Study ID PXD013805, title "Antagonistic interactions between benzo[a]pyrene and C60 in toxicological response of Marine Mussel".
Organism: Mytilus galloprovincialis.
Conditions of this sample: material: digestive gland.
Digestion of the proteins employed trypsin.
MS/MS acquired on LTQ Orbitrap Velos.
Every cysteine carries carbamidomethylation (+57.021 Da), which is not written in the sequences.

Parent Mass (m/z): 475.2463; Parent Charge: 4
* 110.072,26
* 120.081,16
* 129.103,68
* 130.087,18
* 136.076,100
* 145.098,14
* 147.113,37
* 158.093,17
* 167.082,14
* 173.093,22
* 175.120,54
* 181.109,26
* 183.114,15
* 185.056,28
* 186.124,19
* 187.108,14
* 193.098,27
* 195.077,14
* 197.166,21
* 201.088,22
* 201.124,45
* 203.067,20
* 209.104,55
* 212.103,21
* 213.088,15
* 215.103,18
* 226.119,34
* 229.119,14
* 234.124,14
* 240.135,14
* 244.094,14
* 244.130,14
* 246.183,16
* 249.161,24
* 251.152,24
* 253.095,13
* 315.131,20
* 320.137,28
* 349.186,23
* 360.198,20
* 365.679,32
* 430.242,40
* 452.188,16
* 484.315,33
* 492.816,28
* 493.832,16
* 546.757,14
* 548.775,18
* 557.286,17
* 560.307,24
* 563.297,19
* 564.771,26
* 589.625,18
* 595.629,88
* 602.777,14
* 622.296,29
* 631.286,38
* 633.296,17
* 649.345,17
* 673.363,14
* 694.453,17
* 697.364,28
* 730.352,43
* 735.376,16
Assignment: IDDKETASDLLHAENVK
Match confidence: 99%
Calculated monoisotopic mass: 1896.9429 Da | Bond coverage: 8 of 16 | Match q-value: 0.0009 | Protein match: Radixin (MGAL_10B004859, A0A8B6D723) | Organism: Mytilus galloprovincialis | Neutral mass: 1896.956 Da
Fragment assignments: 110.072 = H immonium; 129.103 = y_1-H2O; 130.087 = y_1-NH3; 147.113 = y_1; 201.124 = a_2; 229.119 = b_2; 246.183 = y_2; 315.131 = int(AEN); 349.186 = y_6(2+); 452.188 = int(HAEN); 557.286 = y_15(3+); 560.307 = y_5; 563.297 = y_10(2+); 595.629 = y_16(3+); 649.345 = y_12(2+); 697.364 = y_6